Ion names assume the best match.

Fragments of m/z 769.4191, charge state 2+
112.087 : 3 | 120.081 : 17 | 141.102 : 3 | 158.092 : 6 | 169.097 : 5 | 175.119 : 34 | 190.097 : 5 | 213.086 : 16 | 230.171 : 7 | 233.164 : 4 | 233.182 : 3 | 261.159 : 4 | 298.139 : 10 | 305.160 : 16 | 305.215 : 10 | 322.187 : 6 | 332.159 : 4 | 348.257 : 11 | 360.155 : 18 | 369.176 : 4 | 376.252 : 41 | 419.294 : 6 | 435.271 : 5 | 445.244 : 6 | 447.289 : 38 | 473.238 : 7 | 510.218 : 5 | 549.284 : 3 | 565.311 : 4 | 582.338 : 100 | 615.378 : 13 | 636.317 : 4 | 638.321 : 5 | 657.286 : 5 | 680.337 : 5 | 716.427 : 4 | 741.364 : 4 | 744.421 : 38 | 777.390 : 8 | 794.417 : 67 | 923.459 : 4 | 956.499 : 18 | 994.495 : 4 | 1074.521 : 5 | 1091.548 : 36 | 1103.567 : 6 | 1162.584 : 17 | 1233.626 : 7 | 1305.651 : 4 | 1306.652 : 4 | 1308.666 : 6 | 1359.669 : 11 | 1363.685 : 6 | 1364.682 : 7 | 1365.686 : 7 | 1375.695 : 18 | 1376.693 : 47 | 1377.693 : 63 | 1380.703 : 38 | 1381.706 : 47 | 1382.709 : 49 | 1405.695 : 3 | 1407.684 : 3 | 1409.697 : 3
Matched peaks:
| m/z | ion |
|---|---|
| 175.119 | y1 |
| 322.187 | y2 |
| 435.271 | y3 |
| 582.338 | y4 |
| 794.417 | y6 |
| 923.459 | y7 |
| 994.495 | y8 |
| 1091.548 | y9 |
| 1162.584 | y10 |
| 376.252 | b1 |
| 447.289 | b2 |
| 615.378 | b4 |
| 744.421 | b5 |
| 956.499 | b7 |
| 1103.567 | b8 |
| 158.092 | y1-NH3 |
| 305.160 | y2-NH3 |
| 565.311 | y4-NH3 |
| 680.337 | y5-NH3 |
| 777.390 | y6-NH3 |
| 1074.521 | y9-NH3 |
| 348.257 | a1 |
| 419.294 | a2 |
| 716.427 | a5 |
| 141.102 | int AP-CO |
| 169.097 | int AP |
| 213.086 | int PD |
| 233.164 | int FI-CO |
| 261.159 | int FI |
| 298.139 | int PAE |
| 360.155 | int PDF |
| 369.176 | int APAE |
| 473.238 | int PDFI |
| 510.218 | int PAEPD |
| 657.286 | int PAEPDF |
| 112.087 | R-NH3 immonium |
| 120.081 | F immonium |
| 305.215 | cleaved tag |
Best candidate: [TMTpro]-AAPAEPDFIFR
Estimated confidence: 0.99
Other possibilities: none found
Modified residues: a TMTpro tag on the N-terminus | Molecular formula: C66[13C]7H109N15[15N]2O19 | Theoretical neutral mass: 1536.8261 Da | Mass error: -1.6 ppm | Backbone bonds with an ion: 9 of 10 | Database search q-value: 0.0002 | Organism: Homo sapiens | Measured neutral mass: 1536.824 Da

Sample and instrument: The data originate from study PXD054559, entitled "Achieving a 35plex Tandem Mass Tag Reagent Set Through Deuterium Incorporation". The material is from Homo sapiens. The peptides come from proteins digested with trypsin. How were the ions fragmented? By HCD.